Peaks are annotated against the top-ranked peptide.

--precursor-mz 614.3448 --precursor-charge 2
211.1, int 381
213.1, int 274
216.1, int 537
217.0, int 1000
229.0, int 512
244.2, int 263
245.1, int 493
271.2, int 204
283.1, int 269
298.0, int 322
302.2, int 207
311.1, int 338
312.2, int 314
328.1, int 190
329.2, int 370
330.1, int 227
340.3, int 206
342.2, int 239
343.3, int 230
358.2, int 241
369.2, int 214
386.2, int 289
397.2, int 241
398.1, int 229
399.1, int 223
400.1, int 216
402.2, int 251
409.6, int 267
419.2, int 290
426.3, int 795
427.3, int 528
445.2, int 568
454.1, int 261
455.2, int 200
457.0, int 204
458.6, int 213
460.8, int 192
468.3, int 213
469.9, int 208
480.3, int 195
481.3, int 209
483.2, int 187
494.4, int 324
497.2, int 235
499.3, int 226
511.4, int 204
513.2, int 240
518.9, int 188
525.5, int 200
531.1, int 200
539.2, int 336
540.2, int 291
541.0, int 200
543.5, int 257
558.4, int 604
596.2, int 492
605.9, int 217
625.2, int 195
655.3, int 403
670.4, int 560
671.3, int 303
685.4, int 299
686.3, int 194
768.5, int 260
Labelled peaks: y2 245.1; y6 670.4; b2 217.0; b4 445.2; b5 558.4; b6 655.3; b7 768.5; a3 302.2; y6 iso1 671.3
Best match: SELDLPISQLL (confidence 0.98)
Mods: none | Elemental formula: C55H94N12O19 | Precursor error: -0.6 ppm | Explained intensity: 23% | Cleavages seen: 6 of 10 | Precursor neutral mass: 1226.675 Da

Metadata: The biological material was derived from Arabidopsis thaliana. Experimental condition: genotype: DCS6 overexpression (YFP tag); treatment: immunoprecipitation bait DCS6 (YFP tag). The protease used was trypsin. The peptide ions were fragmented by HCD; the mass spectrometer was Orbitrap Fusion. Fragment tolerance: 0.5 m/z.